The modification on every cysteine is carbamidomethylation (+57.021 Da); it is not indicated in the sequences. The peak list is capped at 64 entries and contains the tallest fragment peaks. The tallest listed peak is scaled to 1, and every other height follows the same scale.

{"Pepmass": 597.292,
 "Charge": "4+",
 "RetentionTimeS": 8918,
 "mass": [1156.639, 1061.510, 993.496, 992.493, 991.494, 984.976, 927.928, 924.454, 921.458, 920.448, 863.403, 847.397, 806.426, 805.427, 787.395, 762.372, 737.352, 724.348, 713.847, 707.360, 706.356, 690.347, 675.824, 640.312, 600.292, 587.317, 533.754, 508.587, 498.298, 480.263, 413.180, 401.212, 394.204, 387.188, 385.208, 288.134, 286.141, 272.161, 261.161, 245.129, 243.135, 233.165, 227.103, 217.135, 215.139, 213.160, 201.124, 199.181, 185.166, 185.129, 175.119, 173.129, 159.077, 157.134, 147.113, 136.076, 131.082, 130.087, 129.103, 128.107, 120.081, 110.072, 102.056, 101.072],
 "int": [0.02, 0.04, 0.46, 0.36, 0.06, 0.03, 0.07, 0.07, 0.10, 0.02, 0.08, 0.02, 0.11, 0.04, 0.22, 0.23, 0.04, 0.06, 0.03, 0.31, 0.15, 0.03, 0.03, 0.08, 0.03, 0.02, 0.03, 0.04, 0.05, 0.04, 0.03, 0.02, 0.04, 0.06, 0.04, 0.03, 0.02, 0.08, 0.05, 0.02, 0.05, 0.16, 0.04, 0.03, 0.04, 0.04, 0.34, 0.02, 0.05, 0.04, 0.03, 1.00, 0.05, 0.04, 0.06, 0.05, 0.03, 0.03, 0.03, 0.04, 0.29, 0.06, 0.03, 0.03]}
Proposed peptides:
* IFSALESDPFFAHHPGEELSR: almost certain, 99%
Mods: none | Share of listed intensity explained: 28% | Backbone bonds with an ion: 10 of 20 | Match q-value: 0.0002 | Source protein: Acyl-coenzyme A oxidase (ACOX3, A0A8V0Y302) | Position in protein: 59-79 | Organism: Gallus gallus | Observed mass: 2385.139 Da | Residues the ladder does not order: I1-F2, S3-L5, E6-D8, F11-A12, G16-S20
What each peak is: imm(E) 102.056 | imm(H) 110.072 | imm(F) 120.081 | y1 175.119 | a2 233.165 | y2-NH3 245.129 | b2 261.161 | y7++ 394.204 | y13+++ 508.587 | int PFFAH 600.292 | y11++ 640.312 | y6 690.347 | y12++ 713.847 | int PFFAHH 737.352 | y13++ 762.372 | y7 787.395 | b8 863.403 | y8 924.454 | y16++ 927.928 | y9 1061.510
Another precursor seems to contribute: SIADVPEWFK (2+), giving y1 147.113 | b2 201.124 | b3 272.161 | b4 387.188 | y3 480.263 | y5 706.356 | y6 805.427 | y7 920.448 | y8 991.494

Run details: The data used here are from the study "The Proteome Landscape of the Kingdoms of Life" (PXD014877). Digest: trypsin. MS2 spectra: HCD, acquired on Q Exactive.